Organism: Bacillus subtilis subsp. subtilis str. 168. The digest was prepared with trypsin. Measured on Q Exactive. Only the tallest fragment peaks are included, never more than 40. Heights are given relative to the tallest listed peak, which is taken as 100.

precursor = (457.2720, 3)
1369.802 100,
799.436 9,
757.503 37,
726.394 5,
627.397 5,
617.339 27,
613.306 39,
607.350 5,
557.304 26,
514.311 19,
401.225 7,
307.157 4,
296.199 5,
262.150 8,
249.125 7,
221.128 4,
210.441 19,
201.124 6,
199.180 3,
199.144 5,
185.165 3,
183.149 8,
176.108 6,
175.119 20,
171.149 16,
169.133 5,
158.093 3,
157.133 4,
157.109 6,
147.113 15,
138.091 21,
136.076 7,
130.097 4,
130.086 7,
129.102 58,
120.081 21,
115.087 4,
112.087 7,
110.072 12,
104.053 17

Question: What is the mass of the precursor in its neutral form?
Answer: Result 1368.794 Da; calc: (m/z − 1.00728) × 3.

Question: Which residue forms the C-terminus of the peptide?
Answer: R = arginine.

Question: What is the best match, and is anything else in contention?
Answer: RVNQDLIIRSR
Reliability: 99%

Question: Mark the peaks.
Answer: 1369.802 precursor, 613.306 b5, 757.503 y6, 120.081 b2-NH3^2, 175.119 y1, 514.311 y4-NH3, 262.150 y2, 112.087 imm R-NH3, 401.225 y3-NH3, 157.109 y1-H2O, 627.397 y5-NH3, 607.350 y10^2, 726.394 b6, 307.157 b5^2, 158.093 y1-NH3

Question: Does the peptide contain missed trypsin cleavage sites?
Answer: 2 altogether: after R1 and R9.

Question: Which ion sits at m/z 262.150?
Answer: The signal at m/z 262.150 corresponds to y2, namely the last 2 residues (SR), charge 1+.

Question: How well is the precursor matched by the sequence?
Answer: Against the calculated m/z of 457.2723, the error is -0.6 ppm.